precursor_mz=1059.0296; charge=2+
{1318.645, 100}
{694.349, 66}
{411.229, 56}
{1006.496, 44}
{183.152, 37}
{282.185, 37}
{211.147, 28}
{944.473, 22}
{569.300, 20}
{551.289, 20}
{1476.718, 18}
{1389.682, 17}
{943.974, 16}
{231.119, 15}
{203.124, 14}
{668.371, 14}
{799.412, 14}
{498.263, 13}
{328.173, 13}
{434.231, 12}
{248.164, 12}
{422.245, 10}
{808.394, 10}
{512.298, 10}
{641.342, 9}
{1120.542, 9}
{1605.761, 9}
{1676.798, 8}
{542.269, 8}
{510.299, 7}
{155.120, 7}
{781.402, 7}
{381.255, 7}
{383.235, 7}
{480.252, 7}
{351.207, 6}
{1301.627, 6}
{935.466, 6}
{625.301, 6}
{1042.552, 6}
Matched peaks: 183.152 [internal PI-CO]; 203.124 [a2]; 211.147 [internal PI]; 231.119 [b2]; 248.164 [y2]; 282.185 [internal PIA]; 328.173 [b3]; 411.229 [internal PIAE]; 434.231 [y4]; 498.263 [internal PIAES]; 512.298 [b5]; 569.300 [internal PIAESA]; 625.301 [internal PTNPTN]; 641.342 [b6]; 694.349 [y6]; 781.402 [b8-H2O]; 799.412 [b8]; 808.394 [y7]; 935.466 [y18-NH3^2+]; 943.974 [y18^2+]; 944.473 [y18^2+ 13C]; 1006.496 [y9]; 1120.542 [y10]; 1301.627 [y12-NH3]; 1318.645 [y12]; 1389.682 [y13]; 1476.718 [y14]; 1605.761 [y15]; 1676.798 [y16]
Rank 1: VMPIAESAPTNPTNPYGETK (prob. 0.99)
Chemical formula: C92H145N23O32S
Monoisotopic mass: 2116.0147 Da
Mass error: +14.2 ppm
Bond coverage: 13 of 19
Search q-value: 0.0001
Organism: Carnobacterium divergens
Observed mass: 2116.045 Da
Order not fixed by the main ion series: V1-M2, P9-T10, P12-T13, P15-Y16, G17-E18, T19-K20

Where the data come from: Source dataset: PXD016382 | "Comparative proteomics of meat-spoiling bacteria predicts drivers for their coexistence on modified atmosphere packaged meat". The sample: material: bacterial cells; medium: meat simulation medium; time: exponential growth phase. The protease here was trypsin. Precursors were fragmented using HCD; instrument: Q Exactive HF-X.